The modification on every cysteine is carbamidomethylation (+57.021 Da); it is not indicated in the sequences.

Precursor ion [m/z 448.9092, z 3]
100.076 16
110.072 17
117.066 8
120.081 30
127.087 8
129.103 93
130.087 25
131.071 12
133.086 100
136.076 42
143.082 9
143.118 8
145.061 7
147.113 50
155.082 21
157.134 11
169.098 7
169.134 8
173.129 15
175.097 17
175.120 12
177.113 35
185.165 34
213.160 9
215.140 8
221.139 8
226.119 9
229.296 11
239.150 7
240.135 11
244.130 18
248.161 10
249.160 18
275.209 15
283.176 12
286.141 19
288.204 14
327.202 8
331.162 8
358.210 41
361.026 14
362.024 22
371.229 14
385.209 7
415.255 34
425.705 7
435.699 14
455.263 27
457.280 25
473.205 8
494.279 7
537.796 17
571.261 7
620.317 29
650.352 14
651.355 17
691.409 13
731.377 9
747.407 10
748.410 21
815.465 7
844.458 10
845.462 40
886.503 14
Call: QAASTATEKPAAAK (confidence 0.90)
Modified residues: none | Calculated monoisotopic mass: 1343.7045 Da | Error: +0.9 ppm | Bond coverage: 6 of 13 | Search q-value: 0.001 | Residues the ladder does not order: Q1-A3, T7-K9, P10-A13
Peak identities: 147.113 is y1 | 457.280 is y5 | 815.465 is y8 | 886.503 is y9 | 494.279 is y10^2 | 537.796 is y11^2 | 129.103 is y1-H2O | 130.087 is y1-NH3

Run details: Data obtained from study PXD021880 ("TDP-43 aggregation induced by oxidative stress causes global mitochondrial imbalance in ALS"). The specimen is from Mus musculus. Proteins were digested with trypsin. Data were collected on Q Exactive HF. Multiply charged fragments may be listed at their singly charged m/z, since the data were charge-deconvoluted.